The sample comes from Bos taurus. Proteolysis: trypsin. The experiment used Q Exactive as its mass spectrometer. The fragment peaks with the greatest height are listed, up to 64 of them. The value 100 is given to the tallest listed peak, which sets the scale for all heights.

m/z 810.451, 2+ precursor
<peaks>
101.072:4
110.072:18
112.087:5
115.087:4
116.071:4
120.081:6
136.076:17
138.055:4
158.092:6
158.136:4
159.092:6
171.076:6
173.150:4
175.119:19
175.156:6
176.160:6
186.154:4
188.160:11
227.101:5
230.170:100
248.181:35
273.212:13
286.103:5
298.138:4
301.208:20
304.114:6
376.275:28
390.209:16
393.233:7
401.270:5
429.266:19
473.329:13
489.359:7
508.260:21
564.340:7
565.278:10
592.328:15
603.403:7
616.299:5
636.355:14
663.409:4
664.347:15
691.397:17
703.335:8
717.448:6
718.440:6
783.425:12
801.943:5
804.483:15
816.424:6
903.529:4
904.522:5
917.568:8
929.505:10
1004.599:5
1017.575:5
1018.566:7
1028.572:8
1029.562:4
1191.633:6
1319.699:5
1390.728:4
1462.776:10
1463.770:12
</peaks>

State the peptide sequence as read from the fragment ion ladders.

Precursor m/z = 810.451, charge = 2+, neutral mass = 1618.887 Da.

Start at 19.018 (water plus a proton) and follow the y series from the C-terminus:
y1 175.119: +156.101 = R
y ion 390.209: +215.090 = possibly N + T, or Q + S
y ion 616.299: +226.090 = possibly E + P
y ion 703.335: +87.036 = S
y ion 816.424: +113.089 = L/I
y ion 929.505: +113.081 = L/I
y ion 1028.572: +99.067 = V
y ion 1191.633: +163.061 = Y
y ion 1319.699: +128.066 = Q
Remaining mass between the last y ion and MH+: 300.20 = A with the terminal +229.16

Here is the b series, read from the N-terminus and starting from a proton (1.007):
b1 301.208: +300.201 = A with the terminal +229.16
b2 429.266: +128.058 = Q
b3 592.328: +163.062 = Y
b4 691.397: +99.069 = V
b5 804.483: +113.086 = L/I
b6 917.568: +113.085 = L/I
b7 1004.599: +87.031 = S

Together the steps give [+229.1629]-AQYVLLS[226.090][215.090]R, with each open stretch written as its mass. L = Leu or Ile.

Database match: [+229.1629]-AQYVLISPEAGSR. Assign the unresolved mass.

226.090: PE, 226.095 by calculation
215.090: AGS, 215.091 by calculation
The whole peptide comes to 1618.888 Da, against 1618.887 measured.

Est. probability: 99%
Matched peaks: 101.072 -> immonium Q; 112.087 -> immonium R-NH3; 136.076 -> immonium Y; 158.092 -> y1-NH3+; 175.119 -> y1+; 230.170 -> intact tag; 273.212 -> a1+; 298.138 -> int PEA; 301.208 -> b1+; 390.209 -> y4+; 401.270 -> a2+; 429.266 -> b2+; 564.340 -> a3+; 592.328 -> b3+; 616.299 -> y6+; 691.397 -> b4+; 703.335 -> y7+; 801.943 -> prec-NH3++; 804.483 -> b5+; 816.424 -> y8+; 917.568 -> b6+; 929.505 -> y9+; 1004.599 -> b7+; 1028.572 -> y10+; 1191.633 -> y11+; 1319.699 -> y12+